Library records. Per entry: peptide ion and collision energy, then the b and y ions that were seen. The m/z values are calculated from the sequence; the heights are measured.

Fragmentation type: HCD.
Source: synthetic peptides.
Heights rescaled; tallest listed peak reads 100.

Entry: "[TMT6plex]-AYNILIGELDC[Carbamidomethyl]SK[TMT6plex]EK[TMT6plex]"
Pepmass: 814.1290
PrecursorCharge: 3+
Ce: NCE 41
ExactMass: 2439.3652
mz: [301.207,376.276,431.792,464.271,475.308,505.318,555.323,578.314,612.837,669.379,691.398,733.900,762.411,804.482,818.953,862.576,875.495,917.566,932.037,949.608,974.587,1033.056,1103.630,1109.639,1216.714,1224.666,1331.741,1337.750,1466.792,1523.814,1636.898]
intensity: [50,31,3,31,4,15,35,100,5,7,72,3,13,57,9,5,8,15,2,6,6,2,6,9,1,7,4,4,2,10,4]
ann: ["b1+","y1+","y3++","b2+","y4++","y2+","y5++","b3+","y6++","y7++","b4+","y8++","y9++","b5+","y10++","y3+","y11++","b6+","y12++","y4+","b7+","b14++","b8+","y5+","b9+","y6+","b10+","y7+","y8+","y9+","y10+"]

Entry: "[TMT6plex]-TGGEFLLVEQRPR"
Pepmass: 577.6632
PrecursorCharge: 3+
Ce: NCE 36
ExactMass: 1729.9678
mz: [175.119,272.172,278.669,331.218,343.191,392.725,445.261,449.267,505.809,556.331,574.303,579.343,685.374,700.886,721.372,730.409,778.935,784.442,834.456,897.526,947.540]
intensity: [25,50,90,10,5,15,10,10,5,20,100,20,20,10,90,5,10,20,50,10,15]
ann: ["y1+","y2+","y4++","b1+","y5++","y6++","b3+","y7++","y8++","y4+","b4+","y9++","y5+","y12++","b5+","b11++","b12++","y6+","b6+","y7+","b7+"]

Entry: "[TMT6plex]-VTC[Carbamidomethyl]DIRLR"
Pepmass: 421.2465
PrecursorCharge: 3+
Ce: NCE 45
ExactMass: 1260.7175
mz: [175.119,222.656,279.198,288.203,329.239,336.711,416.727,430.286,444.304,467.250,544.310,557.388,590.317,705.344]
intensity: [100,11,87,72,64,2,2,28,3,3,1,5,7,17]
ann: ["y1+","y3++","y4++","y2+","b1+","y5++","y6++","b2+","y3+","y7++","b7++","y4+","b3+","b4+"]

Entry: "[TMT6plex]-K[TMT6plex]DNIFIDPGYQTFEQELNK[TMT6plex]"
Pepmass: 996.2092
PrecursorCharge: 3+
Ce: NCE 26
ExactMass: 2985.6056
mz: [351.731,376.276,465.295,490.319,538.829,595.371,603.403,652.884,683.364,701.411,702.455,729.922,732.445,811.453,841.933,860.504,875.482,899.446,926.006,929.582,989.547,999.540,1064.062,1076.651,1128.091,1136.615,1189.734,1192.612,1237.663,1249.154,1304.761,1365.721,1682.859]
intensity: [7,5,3,11,9,13,10,100,2,2,1,4,8,9,19,8,11,3,8,2,8,4,5,2,3,5,3,4,5,2,11,3,4]
ann: ["b2++","y1+","b4++","y2+","b5++","b6++","y3+","b7++","y9++","b8++","b2+","b9++","y4+","b10++","y12++","y5+","b11++","y13++","b12++","b4+","y6+","b13++","b14++","b5+","b15++","y7+","b6+","b16++","y8+","b17++","b7+","y9+","y12+"]

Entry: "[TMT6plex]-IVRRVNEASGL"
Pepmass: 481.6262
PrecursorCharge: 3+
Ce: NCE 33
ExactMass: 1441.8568
mz: [132.102,189.123,276.155,299.716,343.254,347.193,377.766,427.300,442.323,484.322,548.843,550.812,584.362,627.878,656.388,845.448]
intensity: [100,93,16,5,4,2,12,4,2,8,25,2,15,21,45,1]
ann: ["y1+","y2+","y3+","b3++","b1+","y4+","b4++","b5++","b2+","b6++","b7++","y10++","b8++","b9++","b10++","y8+"]

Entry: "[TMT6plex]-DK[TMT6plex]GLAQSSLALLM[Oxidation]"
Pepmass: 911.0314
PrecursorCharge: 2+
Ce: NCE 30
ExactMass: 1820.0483
mz: [166.053,279.137,345.197,392.221,463.258,536.332,579.848,623.364,679.906,702.455,715.424,771.966,828.508,872.561,943.598,1071.656,1158.688,1245.720,1358.804,1429.842,1542.926]
intensity: [12,16,4,4,2,4,5,18,29,1,100,62,21,2,2,2,1,2,3,5,3]
ann: ["y1+","y2+","b1+","y3+","y4+","b6++","b7++","b8++","b9++","b2+","b10++","b11++","b12++","b4+","b5+","b6+","b7+","b8+","b9+","b10+","b11+"]

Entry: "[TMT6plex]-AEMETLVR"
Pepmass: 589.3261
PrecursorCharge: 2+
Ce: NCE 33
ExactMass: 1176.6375
mz: [175.119,274.187,301.207,430.250,488.319,561.290,617.362,690.333,748.402,791.381,877.445,904.465,1003.533]
intensity: [100,5,18,25,38,12,4,55,24,77,22,71,39]
ann: ["y1+","y2+","b1+","b2+","y4+","b3+","y5+","b4+","y6+","b5+","y7+","b6+","b7+"]

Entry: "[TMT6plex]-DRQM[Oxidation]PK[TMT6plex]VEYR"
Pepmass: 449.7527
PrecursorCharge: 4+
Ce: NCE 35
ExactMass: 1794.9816
mz: [175.119,251.153,315.182,338.182,340.873,345.197,388.700,410.906,443.929,462.279,467.225,484.605,486.943,501.298,510.806,541.297,566.293,584.323]
intensity: [28,25,6,89,6,14,3,6,8,14,8,3,44,14,100,11,11,6]
ann: ["y1+","b2++","b3++","y2+","y6+++","b1+","b4++","b6+++","b7+++","y5++","y3+","y9+++","b8+++","b2+","y6++","b9+++","y4+","y7++"]

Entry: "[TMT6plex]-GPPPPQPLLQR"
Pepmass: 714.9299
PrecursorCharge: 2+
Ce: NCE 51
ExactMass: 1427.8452
mz: [175.119,287.192,303.178,384.244,416.262,474.785,481.297,529.346,626.398,754.457,803.461,851.510,948.562,1045.615]
intensity: [32,100,5,62,5,1,4,2,20,2,8,9,8,2]
ann: ["y1+","b1+","y2+","b2+","y3+","y8++","b3+","y4+","y5+","y6+","b6+","y7+","y8+","y9+"]

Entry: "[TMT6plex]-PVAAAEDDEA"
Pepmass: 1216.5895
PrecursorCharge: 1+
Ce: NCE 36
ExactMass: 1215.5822
mz: [327.223,426.291,497.328,568.366,639.403,768.445,883.472,998.499,1127.542]
intensity: [7,88,100,72,28,12,15,15,4]
ann: ["b1+","b2+","b3+","b4+","b5+","b6+","b7+","b8+","b9+"]

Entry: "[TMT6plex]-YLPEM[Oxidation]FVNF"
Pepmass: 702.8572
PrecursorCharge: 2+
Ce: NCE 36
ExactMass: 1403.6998
mz: [166.086,280.129,393.234,506.318,603.370,732.413,879.448,1026.517,1125.585]
intensity: [6,10,20,100,3,74,66,26,3]
ann: ["y1+","y2+","b1+","b2+","b3+","b4+","b5+","b6+","b7+"]

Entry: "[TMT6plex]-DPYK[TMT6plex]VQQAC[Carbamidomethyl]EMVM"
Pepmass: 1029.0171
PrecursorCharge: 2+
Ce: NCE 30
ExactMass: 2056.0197
mz: [150.058,249.127,345.197,380.167,595.353,605.313,659.382,694.901,774.916,839.437,904.957,954.492,962.571,1061.640,1189.698,1317.757,1388.794,1712.837]
intensity: [2,3,60,1,13,2,22,22,26,100,80,49,6,5,4,3,2,6]
ann: ["y1+","y2+","b1+","y3+","b6++","b3+","b7++","b8++","b9++","b10++","b11++","b12++","b4+","b5+","b6+","b7+","b8+","y12+"]

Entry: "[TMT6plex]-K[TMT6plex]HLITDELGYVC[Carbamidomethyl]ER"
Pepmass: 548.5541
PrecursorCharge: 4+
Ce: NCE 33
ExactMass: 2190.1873
mz: [175.119,282.134,294.218,304.162,362.747,363.666,389.581,419.289,432.596,464.192,475.831,526.355,563.261,583.869,587.428,648.390,704.932,726.324,733.443,783.345,896.429]
intensity: [24,5,9,4,13,2,13,25,5,38,25,7,42,67,2,100,11,15,33,47,4]
ann: ["y1+","y4++","b1++","y2+","b2++","y5++","b6+++","b3++","b7+++","y3+","b4++","b5++","y4+","b6++","b1+","b7++","b8++","y5+","b9++","y6+","y7+"]

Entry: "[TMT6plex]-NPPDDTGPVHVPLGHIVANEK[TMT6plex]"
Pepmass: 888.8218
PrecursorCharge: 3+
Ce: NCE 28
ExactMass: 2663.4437
mz: [344.213,376.276,619.361,630.315,653.346,653.888,679.849,690.398,703.422,768.373,771.951,789.467,813.428,881.957,902.551,926.442,938.499,949.047,1006.560,1122.563,1259.622,1306.768,1358.690]
intensity: [26,10,6,100,10,48,71,13,13,19,6,26,10,19,13,6,19,13,6,19,13,68,16]
ann: ["b1+","y1+","y3+","b10++","b4+","y10++","b11++","y4+","y11++","b5+","y12++","y5+","b14++","b15++","y6+","b7+","b16++","y16++","y17++","b9+","b10+","y10+","b11+"]